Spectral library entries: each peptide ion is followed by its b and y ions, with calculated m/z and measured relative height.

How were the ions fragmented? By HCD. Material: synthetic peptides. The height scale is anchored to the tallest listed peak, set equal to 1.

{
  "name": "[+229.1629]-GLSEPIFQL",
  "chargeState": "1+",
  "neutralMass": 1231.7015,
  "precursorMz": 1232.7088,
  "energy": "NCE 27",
  "mz": [260.160,287.192,400.276,407.229,487.308,616.350,617.366,713.403,746.408,826.487,973.556,1101.614],
  "int": [0.02,0.03,0.13,0.05,0.12,1.00,0.26,0.10,0.02,0.46,0.39,0.41],
  "assignment": ["y2+","b1+","b2+","y3+","b3+","b4+","y5+","b5+","y6+","b6+","b7+","b8+"]
}

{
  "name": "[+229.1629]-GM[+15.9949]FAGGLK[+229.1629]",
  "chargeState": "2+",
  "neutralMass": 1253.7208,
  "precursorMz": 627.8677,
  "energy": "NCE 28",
  "mz": [287.192,376.276,434.227,489.360,546.381,581.295,603.403,652.333,674.440,709.354,766.376,821.508,879.460],
  "int": [0.42,1.00,0.37,0.14,0.27,0.35,0.93,0.53,0.59,0.10,0.06,0.39,0.26],
  "assignment": ["b1+","y1+","b2+","y2+","y3+","b3+","y4+","b4+","y5+","b5+","b6+","y6+","b7+"]
}

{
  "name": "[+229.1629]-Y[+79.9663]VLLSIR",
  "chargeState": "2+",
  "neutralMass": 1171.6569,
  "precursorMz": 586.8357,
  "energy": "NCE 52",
  "mz": [175.119,288.203,375.235,473.200,488.319,572.268,601.403,685.352,700.472,798.436],
  "int": [1.00,0.15,0.18,0.93,0.08,0.66,0.05,0.38,0.03,0.04],
  "assignment": ["y1+","y2+","y3+","b1+","y4+","b2+","y5+","b3+","y6+","b4+"]
}

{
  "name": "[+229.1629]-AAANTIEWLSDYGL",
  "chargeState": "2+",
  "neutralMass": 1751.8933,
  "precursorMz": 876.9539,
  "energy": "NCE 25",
  "mz": [189.123,352.187,372.244,443.282,467.214,554.246,557.324,658.372,667.330,771.456,853.409,900.499,982.452,1086.578,1199.662,1286.694,1401.721],
  "int": [0.02,0.17,0.02,0.03,0.03,0.09,0.03,0.08,0.05,0.35,0.05,1.00,0.01,0.29,0.23,0.05,0.16],
  "assignment": ["y2+","y3+","b2+","b3+","y4+","y5+","b4+","b5+","y6+","b6+","y7+","b7+","y8+","b8+","b9+","b10+","b11+"]
}

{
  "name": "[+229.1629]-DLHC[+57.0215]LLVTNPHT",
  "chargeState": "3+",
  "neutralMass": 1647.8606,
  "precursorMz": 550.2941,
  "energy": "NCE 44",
  "mz": [257.124,298.174,345.197,354.177,378.189,434.731,458.281,468.220,491.273,540.807,569.268,595.340,668.336,755.371,868.455,981.539],
  "int": [0.26,0.40,0.89,0.30,0.97,0.49,1.00,0.01,0.18,0.02,0.04,0.57,0.02,0.07,0.03,0.02],
  "assignment": ["y2+","b3++","b1+","y3+","b4++","b5++","b2+","y4+","b6++","b7++","y5+","b3+","y6+","b4+","b5+","b6+"]
}

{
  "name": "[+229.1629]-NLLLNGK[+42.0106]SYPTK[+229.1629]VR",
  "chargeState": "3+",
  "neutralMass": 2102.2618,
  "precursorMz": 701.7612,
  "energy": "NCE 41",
  "mz": [175.119,274.187,344.213,415.276,457.297,496.808,540.324,570.381,653.888,683.465,710.909,732.493,767.451,797.508,829.546,854.530,992.609,1024.635,1079.641,1306.768,1420.811,1533.895],
  "int": [0.52,0.11,0.86,0.15,1.00,0.08,0.05,0.86,0.04,0.39,0.08,0.04,0.07,0.19,0.44,0.20,0.10,0.04,0.21,0.08,0.10,0.08],
  "assignment": ["y1+","y2+","b1+","y5++","b2+","y6++","y7++","b3+","y9++","b4+","y10++","y4+","y11++","b5+","y5+","b6+","y6+","b7+","y7+","y9+","y10+","y11+"]
}

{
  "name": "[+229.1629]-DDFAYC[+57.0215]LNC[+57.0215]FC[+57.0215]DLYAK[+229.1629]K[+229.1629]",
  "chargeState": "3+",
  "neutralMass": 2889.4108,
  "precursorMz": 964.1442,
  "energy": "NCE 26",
  "mz": [345.197,376.276,460.224,484.321,540.863,598.376,678.330,733.534,751.926,804.571,841.393,888.963,945.505,967.634,1001.424,1025.520,1107.052,1114.508,1216.104,1258.078,1355.776],
  "int": [0.13,0.36,0.49,0.12,1.00,0.08,0.21,0.11,0.09,0.24,0.33,0.18,0.15,0.15,0.09,0.13,0.17,0.07,0.31,0.12,0.09],
  "assignment": ["b1+","y1+","b2+","y4++","y5++","y6++","b4+","y2+","y8++","y3+","b5+","y10++","y11++","y4+","b6+","y12++","y13++","b7+","y15++","b16++","y7+"]
}

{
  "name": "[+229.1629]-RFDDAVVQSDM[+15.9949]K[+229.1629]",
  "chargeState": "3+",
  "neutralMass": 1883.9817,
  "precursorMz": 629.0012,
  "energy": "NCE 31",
  "mz": [262.159,324.687,363.189,376.276,382.200,417.719,427.218,467.253,476.752,516.787,523.311,580.817,624.333,638.338,648.367,681.846,725.370,755.364,763.394,834.431,853.429,933.499,952.497,1032.568,1122.603,1160.626,1237.630],
  "int": [0.06,0.30,0.06,0.20,0.61,0.24,0.07,0.78,0.06,1.00,0.20,0.98,0.33,0.20,0.02,0.48,0.56,0.06,0.09,0.09,0.33,0.39,0.11,0.30,0.07,0.07,0.04],
  "assignment": ["y2++","b3++","y4++","y1+","b4++","b5++","y5++","b6++","y6++","b7++","y2+","b8++","b9++","y3+","b3+","b10++","y4+","b11++","b4+","b5+","y5+","b6+","y6+","b7+","y8+","b8+","y9+"]
}

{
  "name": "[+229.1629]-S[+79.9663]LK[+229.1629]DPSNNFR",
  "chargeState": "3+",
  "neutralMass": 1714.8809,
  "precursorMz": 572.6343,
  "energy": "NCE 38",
  "mz": [175.119,322.187,367.683,397.169,434.259,436.230,491.772,550.273,603.825,637.305,660.367,697.858,734.358,771.392,849.385],
  "int": [0.30,0.05,0.01,0.09,0.11,0.03,0.57,0.04,0.03,0.02,0.04,0.02,1.00,0.01,0.02],
  "assignment": ["y1+","y2+","y6++","b1+","b3++","y3+","b4++","y4+","y8++","y5+","y9++","b8++","y6+","b9++","y7+"]
}

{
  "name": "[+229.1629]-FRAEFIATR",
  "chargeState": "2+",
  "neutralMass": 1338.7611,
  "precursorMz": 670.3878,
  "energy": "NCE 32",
  "mz": [175.119,347.204,367.213,377.239,440.748,482.272,497.290,532.808,583.332,607.356,733.419,807.436,880.488,993.572,1064.609,1165.657],
  "int": [1.00,0.11,0.06,0.06,0.08,0.07,0.11,0.23,0.23,0.37,0.29,0.40,0.12,0.18,0.26,0.84],
  "assignment": ["y1+","y3+","b4++","b1+","b5++","y8++","b6++","b7++","b8++","y5+","b4+","y7+","b5+","b6+","b7+","b8+"]
}

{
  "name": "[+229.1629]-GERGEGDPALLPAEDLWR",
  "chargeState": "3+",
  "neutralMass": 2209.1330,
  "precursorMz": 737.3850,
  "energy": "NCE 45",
  "mz": [175.119,286.671,287.192,315.182,361.198,379.703,408.214,416.234,465.728,474.282,500.267,514.254,549.773,572.335,589.309,592.327,606.315,718.352,758.399,789.389,815.421,886.442,930.448,999.526,1098.538,1112.610,1183.647,1211.622,1280.700],
  "int": [0.60,0.05,0.07,0.02,0.07,0.06,0.07,0.08,1.00,0.30,0.02,0.13,0.14,0.03,0.10,0.05,0.05,0.06,0.04,0.14,0.06,0.29,0.47,0.06,0.08,0.03,0.06,0.03,0.08],
  "assignment": ["y1+","b3++","b1+","b4++","y2+","b5++","b6++","b2+","b7++","y3+","y8++","b8++","b9++","b3+","y4+","y10++","b10++","y5+","b5+","y6+","b6+","y7+","b7+","y8+","b9+","y9+","y10+","b10+","y11+"]
}

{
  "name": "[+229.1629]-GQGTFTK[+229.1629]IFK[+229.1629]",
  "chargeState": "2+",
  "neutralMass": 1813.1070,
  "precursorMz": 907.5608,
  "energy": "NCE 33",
  "mz": [287.192,376.276,415.250,472.272,523.344,547.871,573.319,589.850,636.428,646.392,671.929,700.439,719.927,764.469,993.686,1094.734,1178.693,1241.802,1291.777,1342.850,1438.846],
  "int": [0.29,1.00,0.42,0.16,0.57,0.09,0.25,0.38,0.31,0.38,0.12,0.20,0.47,0.12,0.21,0.25,0.37,0.28,0.33,0.12,0.21],
  "assignment": ["b1+","y1+","b2+","b3+","y2+","y5++","b4+","b7++","y3+","b8++","y7++","y8++","b9++","y9++","y4+","y5+","b7+","y6+","b8+","y7+","b9+"]
}